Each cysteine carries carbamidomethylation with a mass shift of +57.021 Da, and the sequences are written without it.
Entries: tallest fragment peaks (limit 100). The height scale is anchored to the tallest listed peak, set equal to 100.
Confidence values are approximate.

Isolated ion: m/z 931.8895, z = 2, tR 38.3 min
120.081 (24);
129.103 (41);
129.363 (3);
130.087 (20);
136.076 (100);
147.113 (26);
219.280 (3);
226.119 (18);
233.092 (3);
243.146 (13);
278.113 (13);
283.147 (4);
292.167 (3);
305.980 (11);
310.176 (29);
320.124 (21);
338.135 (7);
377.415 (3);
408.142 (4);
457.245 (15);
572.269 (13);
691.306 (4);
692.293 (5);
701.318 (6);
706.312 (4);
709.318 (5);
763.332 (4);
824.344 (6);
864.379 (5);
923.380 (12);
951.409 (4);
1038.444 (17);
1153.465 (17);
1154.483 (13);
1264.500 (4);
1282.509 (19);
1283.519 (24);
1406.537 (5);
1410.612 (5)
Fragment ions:
y1: 147.11
y2: 310.18
y3: 457.25
y4: 572.27
y5: 701.32
y6: 864.38
y7: 951.41
y8: 1038.44
y9: 1153.47
y10: 1282.51
y11: 1410.61
y12++: 763.33
b3: 338.14
b12: 1406.54
y1-H2O: 129.10
y1-NH3: 130.09
y2-H2O: 292.17
y10-H2O: 1264.50
b3-H2O: 320.12
b6-H2O: 692.29
precursor-NH3++: 923.38
int YED: 408.14
Imm-F: 120.08
Imm-Y: 136.08
y10 iso1: 1283.52
ID: SSYDKEDSSYEDFYK [highly likely, 90%]
Mods: none
Elemental formula: C82H111N17O33
Precursor mass error: +6.1 ppm
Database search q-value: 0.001
Measured neutral mass: 1861.764 Da

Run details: Species: Clostridioides difficile 630. Experimental condition: strain: 630; material: spores; extract: total spore proteins, urea 8 M. The digest was prepared with trypsin. Acquired on Q Exactive HF with HCD.